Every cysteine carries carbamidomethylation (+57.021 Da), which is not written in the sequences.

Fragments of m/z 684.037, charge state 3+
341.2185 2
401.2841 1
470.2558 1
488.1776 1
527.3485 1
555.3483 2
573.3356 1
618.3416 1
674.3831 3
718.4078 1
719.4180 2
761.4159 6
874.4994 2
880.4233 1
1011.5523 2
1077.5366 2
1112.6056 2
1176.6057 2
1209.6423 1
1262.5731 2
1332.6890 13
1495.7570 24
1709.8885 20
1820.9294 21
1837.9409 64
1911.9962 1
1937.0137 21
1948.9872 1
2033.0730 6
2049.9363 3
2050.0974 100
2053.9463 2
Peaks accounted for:
401.28 → y3
573.34 → y5
674.38 → y6
761.42 → y7
874.50 → y8
1011.55 → y9
1112.61 → y10
1332.69 → y12
1495.76 → y13
1709.89 → y14
1837.94 → y15
1937.01 → y16
341.22 → b3
555.35 → b4
718.41 → b5
1176.61 → b9
1820.93 → y15-NH3
2050.10 → precursor
Best candidate: IVQK(hib)YGYTHLSTGDLLR 90%
Elemental formula: C93H148N24O28; Share of listed intensity explained: 92%; Bond coverage: 12 of 16; Precursor neutral mass: 2049.089 Da

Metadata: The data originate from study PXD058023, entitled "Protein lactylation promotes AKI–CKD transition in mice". In terms of species, the sample is from Mus musculus. Digestion was done with trypsin. Spectrometer: timsTOF Pro. Processing: isotope clusters collapsed and converted to charge 1; other peaks left as measured.